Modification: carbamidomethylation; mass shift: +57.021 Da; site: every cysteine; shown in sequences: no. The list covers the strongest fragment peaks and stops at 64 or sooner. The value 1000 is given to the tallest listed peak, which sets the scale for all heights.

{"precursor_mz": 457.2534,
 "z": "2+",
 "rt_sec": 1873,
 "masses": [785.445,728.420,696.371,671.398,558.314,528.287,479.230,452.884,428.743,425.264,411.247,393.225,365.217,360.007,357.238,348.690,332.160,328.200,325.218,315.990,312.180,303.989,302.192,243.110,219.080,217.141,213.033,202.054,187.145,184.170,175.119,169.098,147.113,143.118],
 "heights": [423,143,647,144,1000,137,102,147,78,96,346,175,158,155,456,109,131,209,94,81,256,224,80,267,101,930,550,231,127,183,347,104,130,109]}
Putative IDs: {"GAGGIFVHR": "firm"}
Molecular formula: C41H64N14O10
Theoretical neutral mass: 912.4930 Da
Matched intensity: 38%
Taxon: Danio rerio
Stretches of unproven order: none
Peaks accounted for: y1 175.119, b4 243.110, y2 312.180, y7^2 393.225, y3 411.247, y8^2 428.743, y4 558.314, y5 671.398, y6 728.420, y7 785.445

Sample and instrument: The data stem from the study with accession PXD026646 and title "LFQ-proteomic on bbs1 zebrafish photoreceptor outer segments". The sample analysed here came from Danio rerio. Recorded for this sample: material: photoreceptor outer segments (retina); genotype: wild type sibling; time: adult, 5 months; extract: sucrose gradient enriched outer segments. Proteolytic enzyme: trypsin. Acquired on Q Exactive HF with HCD.